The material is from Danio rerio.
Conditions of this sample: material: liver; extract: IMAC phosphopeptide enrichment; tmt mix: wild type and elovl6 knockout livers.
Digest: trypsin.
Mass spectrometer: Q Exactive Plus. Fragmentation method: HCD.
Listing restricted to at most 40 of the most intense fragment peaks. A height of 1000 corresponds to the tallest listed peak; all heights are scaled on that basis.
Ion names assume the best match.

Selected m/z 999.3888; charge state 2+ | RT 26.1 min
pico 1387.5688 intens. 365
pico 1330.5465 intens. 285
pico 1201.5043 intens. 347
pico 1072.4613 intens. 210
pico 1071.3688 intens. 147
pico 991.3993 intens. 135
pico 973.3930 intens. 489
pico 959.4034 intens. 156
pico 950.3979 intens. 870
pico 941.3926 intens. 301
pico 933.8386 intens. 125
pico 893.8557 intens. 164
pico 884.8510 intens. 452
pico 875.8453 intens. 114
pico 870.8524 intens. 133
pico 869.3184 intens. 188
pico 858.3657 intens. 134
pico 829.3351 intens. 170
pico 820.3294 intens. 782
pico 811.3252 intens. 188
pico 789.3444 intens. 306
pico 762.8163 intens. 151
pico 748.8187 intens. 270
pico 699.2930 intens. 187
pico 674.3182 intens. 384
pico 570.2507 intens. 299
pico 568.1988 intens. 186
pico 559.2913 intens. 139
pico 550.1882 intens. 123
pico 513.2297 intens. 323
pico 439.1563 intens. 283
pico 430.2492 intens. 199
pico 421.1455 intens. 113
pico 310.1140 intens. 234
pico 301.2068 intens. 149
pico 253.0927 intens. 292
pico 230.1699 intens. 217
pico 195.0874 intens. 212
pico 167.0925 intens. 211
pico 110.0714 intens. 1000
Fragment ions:
* 513.23 = y4
* 570.25 = y5
* 699.29 = y6
* 301.21 = b1
* 430.25 = b2
* 559.29 = b3
* 674.32 = b4
* 789.34 = b5
* 1071.37 = b7
* 869.32 = b13^2
* 933.84 = b14^2
* 858.37 = b6-H3PO4
* 973.39 = b7-H3PO4
* 1072.46 = b8-H3PO4
* 1201.50 = b9-H3PO4
* 1330.55 = b10-H3PO4
* 1387.57 = b11-H3PO4
* 762.82 = b12-H3PO4^2
* 820.33 = b13-H3PO4^2
* 884.85 = b14-H3PO4^2
* 950.40 = precursor-H3PO4^2
* 167.09 = int. GH-CO
* 195.09 = int. GH
* 253.09 = int. HD
* 310.11 = int. GHD
* 439.16 = int. EGHD
* 110.07 = H immonium
* 230.17 = whole tag
Putative peptide: [TMT6plex]-AEEDDS[Phospho]DVEEGHDEL 0.99
Mods: a TMT 6/10/11-plex tag on the N-terminus and phosphorylation on S6 | Elemental formula: C74[13C]4H118N18[15N]O40P | Calculated monoisotopic mass: 1996.7626 Da | Error: +0.2 ppm | Bond coverage: 11 of 14 | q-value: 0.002 | Source protein: Protein disulfide-isomerase (p4hb, A0A0R4IPV5) | Location: 495-509 | Organism: Danio rerio | Measured neutral mass: 1996.763 Da | Peptide ends: one end was not made by the enzyme | Order not shown by the fragments: S6-D7, V8-E9, H12-D13